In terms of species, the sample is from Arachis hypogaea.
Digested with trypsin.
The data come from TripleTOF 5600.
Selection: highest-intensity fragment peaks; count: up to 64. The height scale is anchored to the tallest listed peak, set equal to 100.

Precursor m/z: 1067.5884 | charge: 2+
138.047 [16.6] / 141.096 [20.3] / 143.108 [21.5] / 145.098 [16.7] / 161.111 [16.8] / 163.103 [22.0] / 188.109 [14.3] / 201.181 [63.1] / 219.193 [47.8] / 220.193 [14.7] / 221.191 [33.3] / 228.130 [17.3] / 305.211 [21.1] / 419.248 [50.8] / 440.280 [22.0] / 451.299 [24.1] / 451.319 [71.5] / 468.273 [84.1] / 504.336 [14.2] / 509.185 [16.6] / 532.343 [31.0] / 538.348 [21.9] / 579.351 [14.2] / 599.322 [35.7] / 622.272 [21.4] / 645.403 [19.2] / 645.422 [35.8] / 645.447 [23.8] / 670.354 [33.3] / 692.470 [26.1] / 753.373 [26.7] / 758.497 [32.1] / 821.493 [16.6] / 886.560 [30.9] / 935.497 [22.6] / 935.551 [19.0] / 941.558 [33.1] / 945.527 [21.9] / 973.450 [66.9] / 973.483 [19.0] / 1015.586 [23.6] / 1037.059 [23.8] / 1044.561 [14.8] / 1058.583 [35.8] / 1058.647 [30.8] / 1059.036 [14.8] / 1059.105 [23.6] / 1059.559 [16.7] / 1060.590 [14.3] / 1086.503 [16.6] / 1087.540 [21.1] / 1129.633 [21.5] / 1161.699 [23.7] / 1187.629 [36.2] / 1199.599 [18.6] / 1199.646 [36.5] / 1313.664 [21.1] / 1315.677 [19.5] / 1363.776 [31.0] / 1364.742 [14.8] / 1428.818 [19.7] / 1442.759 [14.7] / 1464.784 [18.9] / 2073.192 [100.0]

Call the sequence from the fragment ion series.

Converting the precursor at m/z 1067.5884 (2+) to neutral mass gives 2133.162 Da.

y ladder as read from the C-terminus, with water plus a proton (19.018) as the base:
y1 451.319: +432.301 = K(+304.21)
y3 692.470: +241.151 = a gap that could be L/I + Q
y4 821.493: +129.023 = E
y5 935.551: +114.058 = N
y? 1161.699: +226.148 = a gap (residues unknown)
y? 1363.776: +202.077 = a gap that could be A + M, or D + S, or T + T
Interval from the last y ion to the full peptide (MH+): 770.39 = a gap (residues unknown)

In the b series, reading runs from the N-terminus and begins at a proton (1.007):
b1 468.273: +467.266 = Y with the terminal +304.21
b2 599.322: +131.049 = M
b3 670.354: +71.032 = A
b? 973.450: +303.096 = a gap (residues unknown)
b? 1313.664: +340.214 = a gap (residues unknown)

Across the two ladders, b 670.354 to the complement of y 1363.776: 101.05 = T

Sequence with mass gaps: [+304.2054]-YMAT[202.077][226.148]NE[241.151]K[+304.2054].

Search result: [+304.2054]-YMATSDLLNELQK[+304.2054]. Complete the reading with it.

SD accounts for the 202.077 gap (calc. 202.059).
LL accounts for the 226.148 gap (calc. 226.168).
LQ accounts for the 241.151 gap (calc. 241.143).
Calculated mass 2133.160 Da; observed 2133.162 Da.

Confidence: firm, 99%
Ion assignments: whole tag (305.21); a1+ (440.28); y1+ (451.32); b1+ (468.27); b2+ (599.32); b3+ (670.35); y3+ (692.47); y4+ (821.49); y5+ (935.55); b6+ (973.45); prec-H2O++ (1058.58); y7+ (1161.70); b8+ (1199.65); b9+ (1313.66); y9+ (1363.78)